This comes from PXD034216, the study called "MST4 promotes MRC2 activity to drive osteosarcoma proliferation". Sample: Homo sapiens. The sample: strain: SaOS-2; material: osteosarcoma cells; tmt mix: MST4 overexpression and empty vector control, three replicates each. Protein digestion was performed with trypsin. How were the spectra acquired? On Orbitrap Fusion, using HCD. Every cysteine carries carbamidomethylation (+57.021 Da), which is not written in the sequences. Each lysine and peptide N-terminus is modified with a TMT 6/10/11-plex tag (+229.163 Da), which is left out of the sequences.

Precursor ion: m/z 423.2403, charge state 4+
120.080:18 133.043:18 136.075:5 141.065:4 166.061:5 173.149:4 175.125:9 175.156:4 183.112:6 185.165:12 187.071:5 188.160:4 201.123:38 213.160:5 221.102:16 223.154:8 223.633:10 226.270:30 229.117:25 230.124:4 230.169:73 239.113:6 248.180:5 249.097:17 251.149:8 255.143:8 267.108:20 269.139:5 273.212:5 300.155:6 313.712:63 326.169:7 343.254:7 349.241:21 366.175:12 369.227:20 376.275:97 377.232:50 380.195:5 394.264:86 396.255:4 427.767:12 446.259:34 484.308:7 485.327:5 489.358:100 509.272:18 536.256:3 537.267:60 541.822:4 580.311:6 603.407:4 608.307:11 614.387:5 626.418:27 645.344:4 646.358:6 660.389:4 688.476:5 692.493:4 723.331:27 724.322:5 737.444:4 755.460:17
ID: FCADLVEHLK (99%)
Modifications: only the fixed ones
Calculated monoisotopic mass: 1688.9326 Da
Precursor mass error: -0.3 ppm
Matched intensity: 69%
Protein match: Phosphoribosyltransferase domain-containing protein 1 (PRTFDC1, Q9NRG1)
Taxon: Homo sapiens
Order taken from the database: F1-C2
Marked peaks: 376.275 = y1, 489.358 = y2, 626.418 = y3, 313.712 = y3++, 755.460 = y4, 427.767 = y5++, 484.308 = y6++, 541.822 = y7++, 537.267 = b2, 608.307 = b3, 723.331 = b4, 737.444 = y4-H2O, 369.227 = y4-H2O++, 349.241 = a1, 509.272 = a2, 580.311 = a3, 185.165 = int(LV-CO), 187.071 = int(AD), 201.123 = int(DL-CO), 213.160 = int(LV), 223.154 = int(HL-CO), 229.117 = int(DL), 239.113 = int(EH-CO), 249.097 = int(EH-H2O), 251.149 = int(HL), 267.108 = int(EH), 300.155 = int(ADL), 366.175 = int(VEH), 380.195 = int(EHL), 120.080 = immonium F, 133.043 = immonium C(cam), 230.169 = whole tag